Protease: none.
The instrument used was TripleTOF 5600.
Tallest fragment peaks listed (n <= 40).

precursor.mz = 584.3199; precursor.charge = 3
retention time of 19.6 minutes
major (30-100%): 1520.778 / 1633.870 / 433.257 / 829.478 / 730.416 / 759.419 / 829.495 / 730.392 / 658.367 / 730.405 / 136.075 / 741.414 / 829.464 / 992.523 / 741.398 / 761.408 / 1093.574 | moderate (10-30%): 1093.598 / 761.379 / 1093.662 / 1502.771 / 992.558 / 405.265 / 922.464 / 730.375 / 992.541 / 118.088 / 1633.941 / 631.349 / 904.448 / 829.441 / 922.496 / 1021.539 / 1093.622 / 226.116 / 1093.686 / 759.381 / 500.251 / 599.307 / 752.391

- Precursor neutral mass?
  1749.938 Da = 3 × (m/z − 1.00728).

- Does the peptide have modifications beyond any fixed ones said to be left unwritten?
  No modification to report.

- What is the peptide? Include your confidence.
  RYLPQTYVVREDLV (confident, 99%)

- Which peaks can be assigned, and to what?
  118.088 = y1, 136.075 = immonium Y, 405.265 = a3, 433.257 = b3, 631.349 = y5, 658.367 = b5, 730.405 = y6, 741.398 = b6-H2O, 752.391 = b12-NH3++, 759.419 = b6, 829.478 = y7, 922.464 = b7, 992.541 = y8, 1021.539 = b8, 1093.598 = y9, 1502.771 = b12-H2O, 1520.778 = b12, 1633.870 = b13

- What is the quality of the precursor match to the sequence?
  Theory gives m/z 584.3211; the error is then -2.0 ppm.